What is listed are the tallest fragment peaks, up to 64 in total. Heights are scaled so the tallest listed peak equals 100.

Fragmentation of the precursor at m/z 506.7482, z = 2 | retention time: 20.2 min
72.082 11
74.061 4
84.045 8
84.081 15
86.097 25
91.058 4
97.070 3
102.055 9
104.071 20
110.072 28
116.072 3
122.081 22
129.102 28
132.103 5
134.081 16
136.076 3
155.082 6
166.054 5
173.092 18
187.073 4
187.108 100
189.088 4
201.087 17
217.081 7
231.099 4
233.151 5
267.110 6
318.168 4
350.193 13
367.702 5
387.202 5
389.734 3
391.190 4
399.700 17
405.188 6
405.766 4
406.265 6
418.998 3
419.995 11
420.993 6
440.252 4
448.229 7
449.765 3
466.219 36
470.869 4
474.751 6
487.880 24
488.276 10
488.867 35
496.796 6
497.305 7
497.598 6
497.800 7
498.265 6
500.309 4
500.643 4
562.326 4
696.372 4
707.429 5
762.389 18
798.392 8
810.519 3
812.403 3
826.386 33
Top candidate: HEM[Oxidation]KNGIPA (about even, 60%)
Observed mass: 1011.482 Da
Annotated peaks:
72.082 11 unknown
74.061 4 unknown
84.045 8 imm. E-H2O
84.081 15 imm. K-NH3
86.097 25 imm. L/I
91.058 4 unknown
97.070 3 unknown
102.055 9 imm. E
104.071 20 unknown
110.072 28 imm. H
116.072 3 unknown
122.081 22 unknown
129.102 28 unknown
132.103 5 unknown
134.081 16 unknown
136.076 3 unknown
155.082 6 unknown
166.054 5 unknown
173.092 18 unknown
187.073 4 unknown
187.108 100 y2
189.088 4 unknown
201.087 17 unknown
217.081 7 unknown
231.099 4 unknown
233.151 5 unknown
267.110 6 b2
318.168 4 unknown
350.193 13 unknown
367.702 5 unknown
387.202 5 unknown
389.734 3 unknown
391.190 4 unknown
399.700 17 unknown
405.188 6 b7-NH3²⁺
405.766 4 unknown
406.265 6 unknown
418.998 3 unknown
419.995 11 unknown
420.993 6 unknown
440.252 4 unknown
448.229 7 unknown
449.765 3 unknown
466.219 36 unknown
470.869 4 unknown
474.751 6 parent-CH4SO²⁺
487.880 24 unknown
488.276 10 unknown
488.867 35 unknown
496.796 6 unknown
497.305 7 unknown
497.598 6 unknown
497.800 7 unknown
498.265 6 unknown
500.309 4 unknown
500.643 4 unknown
562.326 4 unknown
696.372 4 unknown
707.429 5 unknown
762.389 18 b7-CH4SO
798.392 8 a7
810.519 3 unknown
812.403 3 unknown
826.386 33 b7

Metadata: Taxon: Homo sapiens. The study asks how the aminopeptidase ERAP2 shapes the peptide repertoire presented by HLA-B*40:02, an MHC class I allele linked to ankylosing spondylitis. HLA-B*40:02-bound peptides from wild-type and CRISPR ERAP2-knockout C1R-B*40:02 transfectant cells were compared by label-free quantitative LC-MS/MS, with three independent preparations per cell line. Experimental condition: strain: HMy2.C1R transfected with HLA-B*40:02; material: B lymphoblastoid cells; extract: HLA class I-bound peptides (W6/32 immunoaffinity, acid elution). Enzyme field: none; sample not digested. Note that the data were acquired on Q Exactive with HCD fragmentation.